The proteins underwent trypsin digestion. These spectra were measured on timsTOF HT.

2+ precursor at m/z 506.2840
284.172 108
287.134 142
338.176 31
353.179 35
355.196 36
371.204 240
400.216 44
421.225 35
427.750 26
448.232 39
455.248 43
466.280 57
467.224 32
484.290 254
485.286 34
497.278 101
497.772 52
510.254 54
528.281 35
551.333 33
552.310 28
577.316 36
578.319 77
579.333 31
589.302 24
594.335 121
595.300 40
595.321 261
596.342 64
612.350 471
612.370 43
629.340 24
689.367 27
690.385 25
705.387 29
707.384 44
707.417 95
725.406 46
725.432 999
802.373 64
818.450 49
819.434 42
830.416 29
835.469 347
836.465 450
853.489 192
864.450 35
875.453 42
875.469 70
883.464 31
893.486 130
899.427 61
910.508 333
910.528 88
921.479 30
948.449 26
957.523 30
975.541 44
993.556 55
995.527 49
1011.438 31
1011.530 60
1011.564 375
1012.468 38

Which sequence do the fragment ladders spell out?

The neutral mass calculated from the precursor m/z 506.2840 and charge 2+ is 1010.553 Da.

y ladder, read from the C-terminal end, beginning with water plus a proton (19.018):
y2 284.172: +265.154 = a gap that could be H + K
y3 371.204: +87.032 = S
y4 484.290: +113.086 = L/I
y5 612.350: +128.060 = Q
y6 725.432: +113.082 = L/I
y7 853.489: +128.057 = Q
y8 910.508: +57.019 = G
Intact peptide (MH+) less the final y ion: 101.05 = T

The b series goes from the N-terminus, and its starting value is a proton (1.007):
b? 287.134: +286.127 = a gap (residues unknown)
b? 400.216: +113.082 = L/I
b? 528.281: +128.065 = Q

These steps get as far as TGQLQLS[265.154], leaving the gaps open. L stands for leucine or isoleucine, which have the same mass.

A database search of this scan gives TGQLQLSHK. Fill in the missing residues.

265.154: HK, 265.154 by calculation
Its calculated mass is 1010.551 Da, and the precursor gives 1010.553.

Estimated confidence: 99%
Identified fragments: 284.172 [y2], 371.204 [y3], 484.290 [y4], 612.350 [y5], 725.432 [y6], 853.489 [y7], 910.508 [y8], 287.134 [b3], 400.216 [b4], 528.281 [b5], 466.280 [y4-H2O], 594.335 [y5-H2O], 595.321 [y5-NH3], 707.417 [y6-H2O], 835.469 [y7-H2O], 836.465 [y7-NH3], 893.486 [y8-NH3], 497.278 [prec-H2O++], 497.772 [prec-NH3++], 1011.564 [prec]